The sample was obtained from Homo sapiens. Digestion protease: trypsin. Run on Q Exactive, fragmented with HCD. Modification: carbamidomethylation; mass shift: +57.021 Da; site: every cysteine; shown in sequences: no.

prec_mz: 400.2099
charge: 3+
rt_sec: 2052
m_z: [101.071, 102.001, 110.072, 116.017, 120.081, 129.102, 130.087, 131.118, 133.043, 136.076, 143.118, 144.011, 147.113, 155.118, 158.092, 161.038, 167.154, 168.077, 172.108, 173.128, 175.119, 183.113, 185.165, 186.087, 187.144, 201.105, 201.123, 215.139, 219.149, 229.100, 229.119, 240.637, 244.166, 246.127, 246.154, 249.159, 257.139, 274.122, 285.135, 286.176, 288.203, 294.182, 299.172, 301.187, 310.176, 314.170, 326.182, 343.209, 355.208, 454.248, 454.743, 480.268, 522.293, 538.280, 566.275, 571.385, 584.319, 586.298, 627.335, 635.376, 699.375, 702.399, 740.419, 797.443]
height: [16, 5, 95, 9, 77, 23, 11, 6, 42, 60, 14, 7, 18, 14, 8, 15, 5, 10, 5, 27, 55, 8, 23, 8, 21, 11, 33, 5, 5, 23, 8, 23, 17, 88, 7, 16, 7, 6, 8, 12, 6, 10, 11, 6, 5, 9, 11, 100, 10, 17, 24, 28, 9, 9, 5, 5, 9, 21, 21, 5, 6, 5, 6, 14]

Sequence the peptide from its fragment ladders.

Taking the precursor at m/z 400.2099 with its charge of 3+, we get a neutral mass of 1197.608 Da.

The y ions, taken from the C-terminus, build up from water plus a proton (19.018):
y1 175.119: +156.101 = R
y2 246.154: +71.035 = A
y3 343.209: +97.055 = P
y4 480.268: +137.059 = H
y5 627.335: +147.067 = F
y6 740.419: +113.084 = L/I
y7 797.443: +57.024 = G
How far from the last y ion to MH+? 401.17 = unidentified residues

Result: [401.17]GLFHPAR, incomplete where a mass is shown. Read L as L or I.

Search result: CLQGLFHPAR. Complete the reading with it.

C(cam)LQ accounts for the 401.17 gap (calc. 401.173).
Whole peptide: calculated 1197.608 Da, measured 1197.608.

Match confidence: firm, 99%
Labelled peaks:
mz,ion
343.209,y(3)
110.072,Imm-H
246.127,a(2)
120.081,Imm-F
175.119,y(1)
133.043,a(1)
480.268,y(4)
454.743,y(8)-NH3++
240.637,y(4)++
627.335,y(5)
101.071,Imm-Q
797.443,y(7)
326.182,y(3)-NH3
299.172,LQG internal
314.170,y(5)++
186.087,QG internal
158.092,y(1)-NH3
285.135,FH internal
257.139,FH-CO internal
246.154,y(2)
740.419,y(6)
274.122,b(2)
172.108,y(3)++